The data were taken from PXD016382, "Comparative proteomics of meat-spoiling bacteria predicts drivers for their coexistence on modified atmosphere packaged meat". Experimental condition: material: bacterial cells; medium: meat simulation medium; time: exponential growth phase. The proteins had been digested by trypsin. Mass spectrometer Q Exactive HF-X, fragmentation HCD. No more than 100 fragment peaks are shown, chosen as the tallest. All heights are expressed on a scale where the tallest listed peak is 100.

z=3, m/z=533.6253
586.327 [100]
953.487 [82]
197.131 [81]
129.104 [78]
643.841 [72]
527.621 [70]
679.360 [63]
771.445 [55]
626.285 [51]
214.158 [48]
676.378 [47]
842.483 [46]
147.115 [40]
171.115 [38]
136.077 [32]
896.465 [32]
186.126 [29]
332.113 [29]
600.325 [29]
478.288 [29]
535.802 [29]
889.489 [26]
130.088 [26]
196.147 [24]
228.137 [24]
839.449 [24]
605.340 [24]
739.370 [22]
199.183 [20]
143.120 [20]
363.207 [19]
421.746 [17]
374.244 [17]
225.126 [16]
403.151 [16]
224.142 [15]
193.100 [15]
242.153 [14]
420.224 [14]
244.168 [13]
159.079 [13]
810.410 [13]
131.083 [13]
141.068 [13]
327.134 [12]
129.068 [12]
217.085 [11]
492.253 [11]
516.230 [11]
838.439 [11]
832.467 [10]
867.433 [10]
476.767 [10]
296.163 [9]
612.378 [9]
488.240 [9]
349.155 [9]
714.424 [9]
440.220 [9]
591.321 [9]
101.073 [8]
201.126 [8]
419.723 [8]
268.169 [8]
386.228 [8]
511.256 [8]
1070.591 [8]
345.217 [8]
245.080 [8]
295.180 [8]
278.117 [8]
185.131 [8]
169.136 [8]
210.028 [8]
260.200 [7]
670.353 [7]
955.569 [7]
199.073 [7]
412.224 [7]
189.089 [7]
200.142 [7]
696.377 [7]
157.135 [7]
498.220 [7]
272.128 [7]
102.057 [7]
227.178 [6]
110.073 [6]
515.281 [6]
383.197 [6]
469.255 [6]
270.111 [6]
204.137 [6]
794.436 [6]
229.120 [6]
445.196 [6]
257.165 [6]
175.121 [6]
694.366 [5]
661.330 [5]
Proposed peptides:
#1 QLASEDLAGKPDNIK - secure, 99%
Calculated monoisotopic mass: 1597.8312 Da; Error: +14.3 ppm; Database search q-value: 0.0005; Precursor neutral mass: 1597.854 Da
Ions assigned: y1 = 147.115; y2 = 260.200; y3 = 374.244; y5 = 586.327; y6 = 714.424; y7 = 771.445; y7(2+) = 386.228; y8 = 842.483; y8(2+) = 421.746; y9 = 955.569; y9(2+) = 478.288; y10 = 1070.591; y10(2+) = 535.802; y11(2+) = 600.325; y12(2+) = 643.841; y13(2+) = 679.360; b2 = 242.153; y1-H2O = 129.104; y1-NH3 = 130.088; y11-H2O(2+) = 591.321; y13-H2O(2+) = 670.353; b2-H2O = 224.142; b2-NH3 = 225.126; b3-H2O = 295.180; b3-NH3 = 296.163; b4-NH3 = 383.197; b5-H2O = 511.256; b6-H2O = 626.285; b7-H2O = 739.370; b8-H2O = 810.410; b9-H2O = 867.433; b13-H2O(2+) = 661.330; a1 = 101.073; a2 = 214.158; precursor-H2O(3+) = 527.621; internal-AG = 129.068; internal-AS-CO = 131.083; internal-AS-H2O = 141.068; internal-LA-CO = 157.135; internal-AS = 159.079; internal-LA = 185.131; internal-GK = 186.126; internal-SE-CO = 189.089; internal-SE-H2O = 199.073; internal-NI-CO = 200.142; internal-DL-CO = 201.126; internal-SE = 217.085; internal-NI = 228.137; internal-DL = 229.120; internal-ED = 245.080; internal-AGK = 257.165; internal-PDN = 327.134; internal-SED = 332.113; internal-ASED = 403.151; internal-PDNI = 440.220; internal-SEDL = 445.196; immonium E = 102.057